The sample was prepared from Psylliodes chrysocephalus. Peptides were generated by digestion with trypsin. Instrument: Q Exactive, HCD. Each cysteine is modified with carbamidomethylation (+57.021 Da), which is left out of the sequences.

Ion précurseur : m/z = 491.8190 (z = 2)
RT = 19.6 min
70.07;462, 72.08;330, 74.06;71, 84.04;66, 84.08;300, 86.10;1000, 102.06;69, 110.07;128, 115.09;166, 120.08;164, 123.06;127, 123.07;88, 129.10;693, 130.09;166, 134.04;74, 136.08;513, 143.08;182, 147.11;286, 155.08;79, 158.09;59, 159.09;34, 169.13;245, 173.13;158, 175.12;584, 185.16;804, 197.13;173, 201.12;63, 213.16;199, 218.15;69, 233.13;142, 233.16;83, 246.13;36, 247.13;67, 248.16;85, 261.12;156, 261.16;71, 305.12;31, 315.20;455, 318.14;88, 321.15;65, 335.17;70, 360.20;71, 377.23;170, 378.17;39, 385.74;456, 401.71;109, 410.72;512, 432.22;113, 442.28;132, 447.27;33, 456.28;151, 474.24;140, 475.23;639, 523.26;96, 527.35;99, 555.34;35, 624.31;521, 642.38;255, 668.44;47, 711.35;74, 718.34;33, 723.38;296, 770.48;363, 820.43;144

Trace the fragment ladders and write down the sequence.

Precursor record: m/z 491.8190 | charge 2+ | neutral mass 981.623 Da.

y series from the C-terminal end, starting value H2O + H+ (19.018):
y1 147.11: +128.09 = K
y2 218.15: +71.04 = A
y3 315.20: +97.05 = P
y5 527.35: +212.15 = a gap consistent with L/I + V
y6 642.38: +115.03 = D
y7 770.48: +128.10 = K
Gap between the last y ion and the whole peptide (MH+): 212.15 = a gap consistent with L/I + V

b ladder as read from the N-terminus, with a proton (1.007) as the base:
b2 213.16: +212.15 = a gap consistent with L/I + V
b4 456.28: +243.12 = a gap consistent with D + K, or G + W, or R + S
b5 555.34: +99.06 = V
b6 668.44: +113.10 = L/I
Subtract the last b ion from the whole peptide (MH+, less water): 296.18 = a gap (residues unknown)

From these steps alone: {212.15}KDVLPAK. L stands for leucine or isoleucine, which have the same mass.

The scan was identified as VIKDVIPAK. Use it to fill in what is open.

The gap of 212.15 is VI, calculated 212.152.
Its calculated mass is 981.622 Da, and the precursor gives 981.623.

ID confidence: 99%
Peak annotations:
70.07 → imm. P
72.08 → imm. V
84.08 → imm. K-NH3
86.10 → imm. L/I
129.10 → y1-H2O
130.09 → y1-NH3
147.11 → y1
185.16 → a2
201.12 → y2-NH3
213.16 → b2
218.15 → y2
315.20 → y3
377.23 → y7-NH3^2+
385.74 → y7^2+
442.28 → y8^2+
456.28 → b4
527.35 → y5
555.34 → b5
642.38 → y6
668.44 → b6
770.48 → y7
Probable co-eluting peptide: YPVTYNAR, 2+, precursor 492.25. Ions: y1 175.12, b2 261.12, y3 360.20, y4 523.26, b5 624.31, y7 820.43